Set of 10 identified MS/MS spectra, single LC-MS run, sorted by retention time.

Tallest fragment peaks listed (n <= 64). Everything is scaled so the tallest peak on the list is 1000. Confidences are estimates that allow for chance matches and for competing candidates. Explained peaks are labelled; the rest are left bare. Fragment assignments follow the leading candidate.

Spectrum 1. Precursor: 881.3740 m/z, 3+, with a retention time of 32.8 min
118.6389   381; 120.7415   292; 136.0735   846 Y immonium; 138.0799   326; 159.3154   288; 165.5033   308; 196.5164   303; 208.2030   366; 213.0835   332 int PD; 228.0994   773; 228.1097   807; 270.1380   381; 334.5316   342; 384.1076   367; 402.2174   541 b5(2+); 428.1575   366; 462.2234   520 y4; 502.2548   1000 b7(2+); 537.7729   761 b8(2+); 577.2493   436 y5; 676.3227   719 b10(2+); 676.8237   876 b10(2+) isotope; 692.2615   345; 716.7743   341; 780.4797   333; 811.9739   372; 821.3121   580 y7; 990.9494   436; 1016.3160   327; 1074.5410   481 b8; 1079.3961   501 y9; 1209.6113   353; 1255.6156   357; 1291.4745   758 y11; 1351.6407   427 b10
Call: [TMT6plex]-RASVC[Carbamidomethyl]AEAYNPDEEEDDAESR, 0.90
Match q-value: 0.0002; Protein: cAMP-dependent protein kinase type II-beta regulatory subunit (Prkar2b, P31324)

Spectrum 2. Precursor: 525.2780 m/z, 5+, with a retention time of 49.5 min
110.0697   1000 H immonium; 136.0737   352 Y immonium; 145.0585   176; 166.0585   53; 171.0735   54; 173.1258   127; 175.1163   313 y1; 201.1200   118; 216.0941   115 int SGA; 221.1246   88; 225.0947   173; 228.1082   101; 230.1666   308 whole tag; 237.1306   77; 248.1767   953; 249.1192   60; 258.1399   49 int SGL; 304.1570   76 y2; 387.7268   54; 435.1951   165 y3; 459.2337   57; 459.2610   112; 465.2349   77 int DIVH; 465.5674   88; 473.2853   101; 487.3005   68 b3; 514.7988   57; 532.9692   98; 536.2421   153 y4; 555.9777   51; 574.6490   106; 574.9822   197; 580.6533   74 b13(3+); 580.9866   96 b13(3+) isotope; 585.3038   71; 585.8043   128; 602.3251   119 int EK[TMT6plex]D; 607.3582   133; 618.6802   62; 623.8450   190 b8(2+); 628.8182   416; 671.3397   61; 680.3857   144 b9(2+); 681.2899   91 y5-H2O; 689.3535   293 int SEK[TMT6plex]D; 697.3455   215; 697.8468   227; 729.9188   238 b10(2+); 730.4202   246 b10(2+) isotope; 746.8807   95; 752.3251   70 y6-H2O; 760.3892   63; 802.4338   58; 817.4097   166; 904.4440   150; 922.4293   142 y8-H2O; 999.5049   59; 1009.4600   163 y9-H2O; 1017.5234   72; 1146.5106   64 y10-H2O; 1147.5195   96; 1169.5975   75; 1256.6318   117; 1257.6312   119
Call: [TMT6plex]-ISGASEK[TMT6plex]DIVHSGLAYTMER, 0.90
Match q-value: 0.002; Protein: Glutamate dehydrogenase 1, mitochondrial (Glud1, P26443)

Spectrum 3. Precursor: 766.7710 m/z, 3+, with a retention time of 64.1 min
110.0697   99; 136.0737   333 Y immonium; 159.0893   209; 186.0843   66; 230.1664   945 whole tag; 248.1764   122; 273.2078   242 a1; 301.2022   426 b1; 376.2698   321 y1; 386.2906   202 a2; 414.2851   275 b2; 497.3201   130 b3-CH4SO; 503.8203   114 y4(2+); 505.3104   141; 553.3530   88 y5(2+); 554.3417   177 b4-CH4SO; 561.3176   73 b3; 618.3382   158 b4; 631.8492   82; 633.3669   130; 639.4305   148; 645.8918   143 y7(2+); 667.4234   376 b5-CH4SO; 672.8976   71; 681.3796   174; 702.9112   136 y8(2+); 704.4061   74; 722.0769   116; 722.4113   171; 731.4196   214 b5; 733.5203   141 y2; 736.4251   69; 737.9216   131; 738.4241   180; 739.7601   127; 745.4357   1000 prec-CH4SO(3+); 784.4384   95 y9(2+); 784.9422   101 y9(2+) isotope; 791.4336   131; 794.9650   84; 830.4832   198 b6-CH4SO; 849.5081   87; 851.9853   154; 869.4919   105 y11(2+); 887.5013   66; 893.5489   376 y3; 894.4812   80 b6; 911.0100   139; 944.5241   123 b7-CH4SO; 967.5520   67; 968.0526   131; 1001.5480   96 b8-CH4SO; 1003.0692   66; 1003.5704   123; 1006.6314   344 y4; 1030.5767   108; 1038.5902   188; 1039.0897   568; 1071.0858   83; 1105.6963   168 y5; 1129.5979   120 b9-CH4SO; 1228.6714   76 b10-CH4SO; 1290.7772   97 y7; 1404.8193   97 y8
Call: [TMT6plex]-ALM[Oxidation]GLYNGQVLC[Carbamidomethyl]K[TMT6plex]K[TMT6plex], 0.99
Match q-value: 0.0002; Protein: Trifunctional enzyme subunit alpha, mitochondrial (Hadha, Q8BMS1)

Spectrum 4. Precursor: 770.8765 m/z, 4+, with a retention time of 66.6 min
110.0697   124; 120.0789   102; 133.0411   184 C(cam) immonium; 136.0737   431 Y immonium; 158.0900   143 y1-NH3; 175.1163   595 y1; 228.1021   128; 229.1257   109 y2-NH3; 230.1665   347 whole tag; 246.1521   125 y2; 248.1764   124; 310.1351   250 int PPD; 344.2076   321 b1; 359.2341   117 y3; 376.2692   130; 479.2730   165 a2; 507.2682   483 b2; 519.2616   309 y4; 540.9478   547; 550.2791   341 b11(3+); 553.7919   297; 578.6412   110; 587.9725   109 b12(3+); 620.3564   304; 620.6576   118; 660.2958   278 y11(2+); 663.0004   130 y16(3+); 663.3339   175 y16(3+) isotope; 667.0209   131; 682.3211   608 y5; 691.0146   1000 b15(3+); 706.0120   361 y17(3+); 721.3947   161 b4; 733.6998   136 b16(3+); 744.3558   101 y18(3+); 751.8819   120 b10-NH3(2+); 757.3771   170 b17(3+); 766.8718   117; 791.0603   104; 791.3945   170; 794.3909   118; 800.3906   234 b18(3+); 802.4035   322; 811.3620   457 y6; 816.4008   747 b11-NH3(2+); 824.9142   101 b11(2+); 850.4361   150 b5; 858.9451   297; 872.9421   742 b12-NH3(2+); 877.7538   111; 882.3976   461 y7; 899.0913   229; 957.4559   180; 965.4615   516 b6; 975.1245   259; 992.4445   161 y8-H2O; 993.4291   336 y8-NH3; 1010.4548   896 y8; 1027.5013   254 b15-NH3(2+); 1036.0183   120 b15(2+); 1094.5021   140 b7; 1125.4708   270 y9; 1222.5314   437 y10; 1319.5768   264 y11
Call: [TMT6plex]-NYITEDELRRELPPDQAEYC[Carbamidomethyl]IAR, 0.99
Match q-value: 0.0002; Protein: Alpha-actinin-1 (Actn1, Q7TPR4)

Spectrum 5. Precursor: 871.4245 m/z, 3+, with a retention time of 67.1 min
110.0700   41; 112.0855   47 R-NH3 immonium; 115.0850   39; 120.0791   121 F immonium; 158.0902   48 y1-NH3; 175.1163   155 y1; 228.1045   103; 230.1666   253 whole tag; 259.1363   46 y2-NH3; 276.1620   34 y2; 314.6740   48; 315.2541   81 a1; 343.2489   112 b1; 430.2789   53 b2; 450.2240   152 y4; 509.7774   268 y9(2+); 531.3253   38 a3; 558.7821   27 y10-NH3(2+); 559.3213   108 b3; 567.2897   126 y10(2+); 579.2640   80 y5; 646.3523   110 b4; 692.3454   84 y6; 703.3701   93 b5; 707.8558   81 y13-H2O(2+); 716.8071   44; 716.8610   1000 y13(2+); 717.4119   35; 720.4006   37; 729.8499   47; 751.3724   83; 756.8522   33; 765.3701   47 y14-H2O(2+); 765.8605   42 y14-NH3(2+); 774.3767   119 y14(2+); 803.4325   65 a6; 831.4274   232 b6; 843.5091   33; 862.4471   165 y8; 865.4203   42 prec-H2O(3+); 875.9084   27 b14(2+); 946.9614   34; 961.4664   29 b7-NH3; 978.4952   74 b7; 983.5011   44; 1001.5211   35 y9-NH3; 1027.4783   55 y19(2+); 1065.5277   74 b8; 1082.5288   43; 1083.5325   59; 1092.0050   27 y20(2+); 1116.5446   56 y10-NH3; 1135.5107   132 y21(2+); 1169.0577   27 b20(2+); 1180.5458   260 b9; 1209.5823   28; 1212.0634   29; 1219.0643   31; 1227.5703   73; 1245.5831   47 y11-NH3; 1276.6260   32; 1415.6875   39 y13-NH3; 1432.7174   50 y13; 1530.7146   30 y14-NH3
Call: [TMT6plex]-ISESGQFSDGLEDRGLLESSTR, 0.99
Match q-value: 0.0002; Protein: Transmembrane protein 163 (Tmem163, Q8C996)

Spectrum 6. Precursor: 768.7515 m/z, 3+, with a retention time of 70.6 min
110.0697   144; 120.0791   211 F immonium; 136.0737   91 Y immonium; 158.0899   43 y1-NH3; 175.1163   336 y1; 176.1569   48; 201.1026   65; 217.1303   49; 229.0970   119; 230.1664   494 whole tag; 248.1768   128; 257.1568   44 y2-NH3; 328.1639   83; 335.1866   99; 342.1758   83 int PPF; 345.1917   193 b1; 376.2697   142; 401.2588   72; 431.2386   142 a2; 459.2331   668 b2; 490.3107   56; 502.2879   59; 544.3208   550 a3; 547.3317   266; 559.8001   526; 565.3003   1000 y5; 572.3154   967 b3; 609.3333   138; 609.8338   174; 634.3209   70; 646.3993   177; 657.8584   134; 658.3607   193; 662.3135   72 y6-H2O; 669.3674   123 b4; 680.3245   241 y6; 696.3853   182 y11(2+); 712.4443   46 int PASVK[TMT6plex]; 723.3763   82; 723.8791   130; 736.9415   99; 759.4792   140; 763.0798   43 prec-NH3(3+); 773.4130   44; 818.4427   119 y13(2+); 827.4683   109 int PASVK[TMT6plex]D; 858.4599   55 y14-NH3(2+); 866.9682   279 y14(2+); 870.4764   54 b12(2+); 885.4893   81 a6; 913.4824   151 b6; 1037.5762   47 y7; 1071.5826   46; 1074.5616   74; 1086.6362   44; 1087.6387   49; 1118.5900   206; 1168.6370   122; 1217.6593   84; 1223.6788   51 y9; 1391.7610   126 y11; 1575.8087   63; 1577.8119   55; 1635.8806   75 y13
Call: [TMT6plex]-DNLPPFPASVK[TMT6plex]DGYAVR, 0.99
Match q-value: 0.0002; Protein: Gephyrin (Gphn, Q8BUV3)
Looks chimeric with: [TMT6plex]-VK[TMT6plex]DSDDVPMVLVGNK[TMT6plex], 3+, precursor 768.43. Ions: y1 = 376.27; y2 = 490.31; y3 = 547.33; y4 = 646.40; y5 = 759.48; y8 = 1086.64; b6 = 1118.59; b7 = 1217.66

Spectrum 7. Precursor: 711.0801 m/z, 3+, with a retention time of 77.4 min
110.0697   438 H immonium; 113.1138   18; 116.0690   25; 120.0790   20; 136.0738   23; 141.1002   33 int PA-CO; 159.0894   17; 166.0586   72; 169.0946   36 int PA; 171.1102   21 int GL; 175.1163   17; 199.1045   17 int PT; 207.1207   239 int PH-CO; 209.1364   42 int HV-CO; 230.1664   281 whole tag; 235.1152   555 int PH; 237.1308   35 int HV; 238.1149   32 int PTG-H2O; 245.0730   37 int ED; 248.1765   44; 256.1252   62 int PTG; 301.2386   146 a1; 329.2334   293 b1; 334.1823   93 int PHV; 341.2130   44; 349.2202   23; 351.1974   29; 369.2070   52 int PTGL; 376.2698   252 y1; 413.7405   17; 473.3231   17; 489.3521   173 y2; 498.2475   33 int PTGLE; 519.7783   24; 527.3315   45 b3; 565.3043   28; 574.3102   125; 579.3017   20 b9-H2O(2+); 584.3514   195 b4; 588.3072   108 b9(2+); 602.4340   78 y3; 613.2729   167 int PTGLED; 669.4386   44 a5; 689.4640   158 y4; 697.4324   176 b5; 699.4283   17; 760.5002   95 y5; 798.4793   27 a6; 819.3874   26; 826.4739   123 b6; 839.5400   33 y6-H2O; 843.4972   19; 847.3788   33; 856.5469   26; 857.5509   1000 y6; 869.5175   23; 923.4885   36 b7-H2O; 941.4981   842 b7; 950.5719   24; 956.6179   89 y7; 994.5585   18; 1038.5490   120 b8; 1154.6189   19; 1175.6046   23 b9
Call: [TMT6plex]-VPTGLEDPHVPASLLK[TMT6plex], 0.99
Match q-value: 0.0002; Protein: Rho GTPase-activating protein 39 (Arhgap39, P59281)

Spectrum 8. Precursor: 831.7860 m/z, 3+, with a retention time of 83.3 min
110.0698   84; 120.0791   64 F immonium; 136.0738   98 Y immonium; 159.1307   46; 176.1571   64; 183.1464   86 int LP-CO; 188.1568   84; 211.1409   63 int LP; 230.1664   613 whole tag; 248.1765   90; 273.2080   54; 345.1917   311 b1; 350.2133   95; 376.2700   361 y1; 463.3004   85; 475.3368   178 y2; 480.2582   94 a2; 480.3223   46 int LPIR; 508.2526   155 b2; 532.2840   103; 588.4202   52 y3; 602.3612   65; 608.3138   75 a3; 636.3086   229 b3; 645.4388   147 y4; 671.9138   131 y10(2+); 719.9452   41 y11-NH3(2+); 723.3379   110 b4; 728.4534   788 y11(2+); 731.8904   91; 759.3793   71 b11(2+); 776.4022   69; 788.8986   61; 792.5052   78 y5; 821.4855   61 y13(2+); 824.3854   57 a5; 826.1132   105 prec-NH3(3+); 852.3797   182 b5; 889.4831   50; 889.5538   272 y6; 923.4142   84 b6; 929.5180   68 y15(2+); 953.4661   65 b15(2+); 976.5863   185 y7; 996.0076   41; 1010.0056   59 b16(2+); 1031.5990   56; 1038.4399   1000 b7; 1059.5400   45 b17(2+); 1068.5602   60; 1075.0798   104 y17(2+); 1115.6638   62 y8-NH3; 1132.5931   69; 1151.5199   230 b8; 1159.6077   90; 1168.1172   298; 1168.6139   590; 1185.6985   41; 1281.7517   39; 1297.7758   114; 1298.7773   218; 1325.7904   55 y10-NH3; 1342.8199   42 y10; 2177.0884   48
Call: [TMT6plex]-DYQSEADLPIRSPFGIVK[TMT6plex], 0.99
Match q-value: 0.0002

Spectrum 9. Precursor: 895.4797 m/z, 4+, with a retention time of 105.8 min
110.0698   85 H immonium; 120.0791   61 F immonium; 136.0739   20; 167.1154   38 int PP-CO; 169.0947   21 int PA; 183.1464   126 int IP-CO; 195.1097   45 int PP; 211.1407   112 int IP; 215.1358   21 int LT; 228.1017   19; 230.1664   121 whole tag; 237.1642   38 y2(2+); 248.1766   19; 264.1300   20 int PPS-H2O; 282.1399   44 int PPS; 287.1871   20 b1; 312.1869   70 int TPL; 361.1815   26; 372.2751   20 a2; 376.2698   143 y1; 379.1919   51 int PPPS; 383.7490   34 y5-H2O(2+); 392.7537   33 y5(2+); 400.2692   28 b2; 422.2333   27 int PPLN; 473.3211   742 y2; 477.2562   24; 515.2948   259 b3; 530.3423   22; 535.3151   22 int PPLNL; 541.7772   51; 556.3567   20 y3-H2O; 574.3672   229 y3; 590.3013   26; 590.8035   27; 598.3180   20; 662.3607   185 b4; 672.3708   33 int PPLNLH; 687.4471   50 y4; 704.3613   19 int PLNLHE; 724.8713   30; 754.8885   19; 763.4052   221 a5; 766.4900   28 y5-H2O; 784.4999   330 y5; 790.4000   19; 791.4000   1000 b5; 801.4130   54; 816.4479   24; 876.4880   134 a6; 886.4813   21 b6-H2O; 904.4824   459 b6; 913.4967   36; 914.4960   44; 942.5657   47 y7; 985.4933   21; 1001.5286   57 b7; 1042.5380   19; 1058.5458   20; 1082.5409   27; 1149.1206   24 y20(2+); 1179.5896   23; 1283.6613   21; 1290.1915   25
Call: [TMT6plex]-GLDFEIPPPSPPLNLHELSGPAEGTPLTPK[TMT6plex], 0.90
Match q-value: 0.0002; Protein: SRC kinase signaling inhibitor 1 (Srcin1, Q9QWI6)

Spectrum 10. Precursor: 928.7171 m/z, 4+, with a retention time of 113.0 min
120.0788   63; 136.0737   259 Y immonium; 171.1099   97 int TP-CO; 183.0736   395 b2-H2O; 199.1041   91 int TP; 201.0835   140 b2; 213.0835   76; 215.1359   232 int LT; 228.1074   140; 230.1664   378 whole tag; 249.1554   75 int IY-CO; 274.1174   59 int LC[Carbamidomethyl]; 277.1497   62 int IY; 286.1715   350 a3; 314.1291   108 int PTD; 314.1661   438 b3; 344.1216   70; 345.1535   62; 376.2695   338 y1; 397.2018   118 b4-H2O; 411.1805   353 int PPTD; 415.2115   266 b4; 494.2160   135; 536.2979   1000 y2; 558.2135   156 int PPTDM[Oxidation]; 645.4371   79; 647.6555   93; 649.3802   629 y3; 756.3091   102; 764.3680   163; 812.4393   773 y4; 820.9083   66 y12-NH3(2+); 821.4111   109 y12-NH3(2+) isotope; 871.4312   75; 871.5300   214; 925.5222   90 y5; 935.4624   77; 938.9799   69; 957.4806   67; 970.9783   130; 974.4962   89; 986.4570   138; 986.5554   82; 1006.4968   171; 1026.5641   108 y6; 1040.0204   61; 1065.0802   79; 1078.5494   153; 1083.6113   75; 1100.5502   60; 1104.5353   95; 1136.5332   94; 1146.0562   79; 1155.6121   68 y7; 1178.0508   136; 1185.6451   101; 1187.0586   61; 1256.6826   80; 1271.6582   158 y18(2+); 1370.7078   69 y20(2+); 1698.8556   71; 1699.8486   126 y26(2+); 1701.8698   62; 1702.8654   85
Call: [Acetyl]-SALTPPTDM[Oxidation]PTPTTDK[TMT6plex]ITQAAMETIYLC[Carbamidomethyl]K[TMT6plex], 0.85
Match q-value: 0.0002

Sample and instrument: Sample origin: Mus musculus. Experimental condition: run type: fraction series; material: striatum; mixed conditions: vehicle + L-dopa and sitagliptin + L-dopa; fraction: fraction 07. The proteins were cleaved with trypsin. Instrument: Orbitrap Exploris 240, HCD.